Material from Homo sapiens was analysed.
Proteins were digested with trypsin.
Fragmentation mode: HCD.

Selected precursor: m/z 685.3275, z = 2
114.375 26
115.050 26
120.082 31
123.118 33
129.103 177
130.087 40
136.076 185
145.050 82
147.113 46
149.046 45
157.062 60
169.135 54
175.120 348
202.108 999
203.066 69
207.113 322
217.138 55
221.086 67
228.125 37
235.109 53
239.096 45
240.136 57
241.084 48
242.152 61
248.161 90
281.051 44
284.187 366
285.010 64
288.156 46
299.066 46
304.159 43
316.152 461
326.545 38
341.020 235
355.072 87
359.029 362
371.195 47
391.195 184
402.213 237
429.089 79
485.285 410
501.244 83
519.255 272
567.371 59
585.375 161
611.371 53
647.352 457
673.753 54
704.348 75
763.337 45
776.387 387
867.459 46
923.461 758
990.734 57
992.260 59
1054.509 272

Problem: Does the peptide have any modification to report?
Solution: No.

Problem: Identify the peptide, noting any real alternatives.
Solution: SDLMFEKQSER, 99%

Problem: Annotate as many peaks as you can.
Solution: 923.461 [y7]; 316.152 [b3]; 647.352 [y5]; 776.387 [y6]; 175.120 [y1]; 519.255 [y4]; 1054.509 [y8]; 391.195 [y3]; 501.244 [y4-H2O]; 203.066 [b2]; 288.156 [a3]; 304.159 [y2]; 120.082 [imm. F]